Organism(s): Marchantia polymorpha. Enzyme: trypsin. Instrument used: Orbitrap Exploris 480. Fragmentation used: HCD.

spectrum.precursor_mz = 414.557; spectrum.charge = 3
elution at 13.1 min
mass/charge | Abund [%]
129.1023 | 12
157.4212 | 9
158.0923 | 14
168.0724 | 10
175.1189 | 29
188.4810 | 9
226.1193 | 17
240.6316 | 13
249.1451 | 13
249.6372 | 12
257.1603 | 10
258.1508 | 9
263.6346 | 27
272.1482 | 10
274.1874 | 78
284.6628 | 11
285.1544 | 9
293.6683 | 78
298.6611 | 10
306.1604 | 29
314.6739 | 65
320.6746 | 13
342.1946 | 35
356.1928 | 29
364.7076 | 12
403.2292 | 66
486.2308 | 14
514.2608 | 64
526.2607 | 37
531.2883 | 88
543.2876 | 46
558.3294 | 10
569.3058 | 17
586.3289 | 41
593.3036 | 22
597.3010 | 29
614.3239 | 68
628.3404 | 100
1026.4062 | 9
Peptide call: KREEAPQEVR, confident, 99%
Calculated monoisotopic mass: 1240.6524 Da
Share of listed intensity explained: 74%
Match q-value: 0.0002
Residues the ladder does not order: K1-E4
Annotation:
158.0923: y(1)-NH3+
175.1189: y(1)+
226.1193: internal PQ
257.1603: y(2)-NH3+
263.6346: b(4)-NH3++
272.1482: b(4)++
274.1874: y(2)+
298.6611: b(5)-H2O++
306.1604: y(5)-NH3++
314.6739: y(5)++
356.1928: b(6)++
403.2292: y(3)+
486.2308: internal REEA
514.2608: y(4)-NH3+
526.2607: b(4)-NH3+
531.2883: y(4)+
543.2876: b(4)+
586.3289: a(5)+
597.3010: b(5)-NH3+
614.3239: b(5)+
628.3404: y(5)+